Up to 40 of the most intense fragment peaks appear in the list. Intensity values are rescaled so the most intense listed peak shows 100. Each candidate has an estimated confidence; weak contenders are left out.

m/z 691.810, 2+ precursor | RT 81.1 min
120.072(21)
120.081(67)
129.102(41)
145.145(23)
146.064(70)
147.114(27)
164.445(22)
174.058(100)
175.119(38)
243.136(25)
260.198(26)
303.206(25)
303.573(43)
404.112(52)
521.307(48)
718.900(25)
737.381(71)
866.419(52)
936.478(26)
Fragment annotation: 147.114 -> y1+ +K, 260.198 -> y2+ +L, 521.307 -> y4+ +FN, 737.381 -> y6+ +SE, 866.419 -> y7+ +E, 174.058 -> b1+ +(+42.01)-M, 404.112 -> b3+ +DD, 129.102 -> y1-H2O+, 146.064 -> a1+, 243.136 -> int LE, 120.081 -> imm F
Peptide candidates:
- (+42.01)-MDDLESEFNLK | confident
Modifications: acetylation on the N-terminus; Formula: C59H91N13O23S; Calculated mass: 1381.6071 Da; Backbone bonds with an ion: 7 of 10; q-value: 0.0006; From protein: Ceramide-1-phosphate transfer protein (CPTP, Q0VCQ0); Order not shown by the fragments: S6-E7, F8-N9

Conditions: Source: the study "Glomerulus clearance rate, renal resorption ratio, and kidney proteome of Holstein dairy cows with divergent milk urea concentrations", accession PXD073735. The sample material stems from Bos taurus. Sample details: strain: German Holstein; material: kidney cortex and medulla; medium: total mixed ration, 15% crude protein. Digestion of the proteins employed trypsin. MS/MS acquired on Q Exactive HF.